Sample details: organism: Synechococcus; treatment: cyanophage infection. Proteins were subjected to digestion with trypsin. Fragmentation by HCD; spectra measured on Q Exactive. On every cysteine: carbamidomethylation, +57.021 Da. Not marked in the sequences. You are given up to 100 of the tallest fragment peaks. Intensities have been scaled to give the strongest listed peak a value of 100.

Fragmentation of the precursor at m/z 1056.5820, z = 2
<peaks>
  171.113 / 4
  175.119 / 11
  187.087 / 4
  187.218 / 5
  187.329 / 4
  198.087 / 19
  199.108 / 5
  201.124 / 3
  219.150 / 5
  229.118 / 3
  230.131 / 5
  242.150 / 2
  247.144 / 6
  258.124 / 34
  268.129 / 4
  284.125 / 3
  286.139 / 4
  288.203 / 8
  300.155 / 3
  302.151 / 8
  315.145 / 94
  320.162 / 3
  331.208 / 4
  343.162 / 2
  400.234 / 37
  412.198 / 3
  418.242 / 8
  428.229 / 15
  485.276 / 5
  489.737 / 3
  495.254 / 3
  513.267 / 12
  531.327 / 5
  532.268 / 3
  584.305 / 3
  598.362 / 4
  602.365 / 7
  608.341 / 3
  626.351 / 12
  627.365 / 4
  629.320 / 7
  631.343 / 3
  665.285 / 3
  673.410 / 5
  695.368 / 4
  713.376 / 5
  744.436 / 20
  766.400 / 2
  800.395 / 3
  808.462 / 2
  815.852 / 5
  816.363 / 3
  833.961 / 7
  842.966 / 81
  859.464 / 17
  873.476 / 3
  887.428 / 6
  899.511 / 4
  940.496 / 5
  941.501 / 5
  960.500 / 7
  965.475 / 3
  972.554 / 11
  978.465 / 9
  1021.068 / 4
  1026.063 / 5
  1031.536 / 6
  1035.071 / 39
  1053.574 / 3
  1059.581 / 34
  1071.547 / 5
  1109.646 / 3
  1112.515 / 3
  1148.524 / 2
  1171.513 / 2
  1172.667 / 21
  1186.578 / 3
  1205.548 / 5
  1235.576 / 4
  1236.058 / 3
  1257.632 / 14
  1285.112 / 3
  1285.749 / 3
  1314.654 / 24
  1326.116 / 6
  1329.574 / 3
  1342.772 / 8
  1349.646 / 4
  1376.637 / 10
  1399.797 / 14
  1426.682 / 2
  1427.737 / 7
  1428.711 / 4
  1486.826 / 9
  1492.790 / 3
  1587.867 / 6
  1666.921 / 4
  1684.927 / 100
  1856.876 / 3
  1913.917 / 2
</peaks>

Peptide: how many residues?
The peptide has 22 residues.

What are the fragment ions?
y1 +R 175.119
y3 +GV 331.208
y4 +S 418.242
y5 +L 531.327
y6 +A 602.365
y8 +AA 744.436
y9 +D 859.464
y10 +I 972.554
y11 +S 1059.581
y12 +L 1172.667
y13 +L 1285.749
y14 +G 1342.772
y15 +G 1399.797
y16 +S 1486.826
y17 +T 1587.867
y18 +P 1684.927
y18^2 842.966
y19^2 +I 899.511
y21^2 +WG 1021.068
b2 +AW 258.124
b3 +G 315.145
b4 +I 428.229
b10 940.496
b11 +L 1053.574
y4-18 400.234
y18-18 1666.921
y18-18^2 833.961
b16-18 1492.790
a2 230.131
int GI 171.113
int PT 199.108
int LS 201.124
int ID 229.118
int PTS-18 268.129
int PTS 286.139
int IDA 300.155
int PTSG 343.162
int PTSGGL 513.267
b10 13C 941.501

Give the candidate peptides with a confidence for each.
AWGIPTSGGLLSIDAAALSGVR [secure, 99%]

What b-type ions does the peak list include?
b2, b3, b4, b10 and b11.

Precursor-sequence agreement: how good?
Using the theoretical m/z of 1056.5760, one obtains an error of +5.7 ppm.

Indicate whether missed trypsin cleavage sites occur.
Zero missed sites.